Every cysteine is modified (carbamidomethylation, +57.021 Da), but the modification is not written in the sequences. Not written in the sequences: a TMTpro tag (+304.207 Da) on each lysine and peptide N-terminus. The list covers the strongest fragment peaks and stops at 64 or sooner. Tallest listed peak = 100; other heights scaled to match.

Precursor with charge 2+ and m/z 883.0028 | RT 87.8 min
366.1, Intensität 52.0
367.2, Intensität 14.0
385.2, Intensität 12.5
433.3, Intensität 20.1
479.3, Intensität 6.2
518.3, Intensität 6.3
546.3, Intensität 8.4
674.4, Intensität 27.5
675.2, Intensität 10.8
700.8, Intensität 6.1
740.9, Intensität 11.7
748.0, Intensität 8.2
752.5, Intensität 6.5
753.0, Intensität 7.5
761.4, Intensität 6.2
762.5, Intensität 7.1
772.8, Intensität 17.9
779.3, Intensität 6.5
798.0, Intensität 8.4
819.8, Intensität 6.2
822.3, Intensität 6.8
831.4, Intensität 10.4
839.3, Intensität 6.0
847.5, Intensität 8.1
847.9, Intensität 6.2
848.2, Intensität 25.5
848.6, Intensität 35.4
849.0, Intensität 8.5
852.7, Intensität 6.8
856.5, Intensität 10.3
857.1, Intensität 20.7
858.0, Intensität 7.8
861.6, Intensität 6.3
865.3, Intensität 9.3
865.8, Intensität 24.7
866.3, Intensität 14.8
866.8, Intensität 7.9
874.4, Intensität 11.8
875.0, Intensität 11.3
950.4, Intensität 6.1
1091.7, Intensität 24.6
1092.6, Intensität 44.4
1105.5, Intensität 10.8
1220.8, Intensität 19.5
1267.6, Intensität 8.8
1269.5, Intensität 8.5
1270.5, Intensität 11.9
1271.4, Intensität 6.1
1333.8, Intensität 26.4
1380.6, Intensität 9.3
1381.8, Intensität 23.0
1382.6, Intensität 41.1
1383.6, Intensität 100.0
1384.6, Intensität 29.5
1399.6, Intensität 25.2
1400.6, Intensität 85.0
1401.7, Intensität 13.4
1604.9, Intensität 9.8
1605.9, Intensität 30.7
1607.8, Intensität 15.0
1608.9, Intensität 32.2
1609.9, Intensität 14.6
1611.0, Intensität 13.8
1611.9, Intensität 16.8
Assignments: {"385.2": "y3", "433.3": "b1", "518.3": "a2", "546.3": "b2", "674.4": "b3", "675.2": "b3 iso1", "847.5": "y7", "1091.7": "y9", "1267.6": "b8", "1380.6": "b9"}
Candidate sequences:
1) QIQPFGEYIPLR (90%)
Modified residues: only the fixed ones
Chemical formula: C77[13C]7H130N18[15N]2O21
Error: +0.9 ppm
Matched intensity: 12%
Cleavages seen: 6 of 11
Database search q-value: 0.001
Organism: Streptomyces formicae
Precursor neutral mass: 1763.991 Da
Order not fixed by the main ion series: P4-F5, G6-Y8, P10-R12

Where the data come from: Sample source (organism): Streptomyces formicae. Proteolysis was carried out with trypsin. Measured on Orbitrap Eclipse (CID). Fragment tolerance: 0.5 m/z.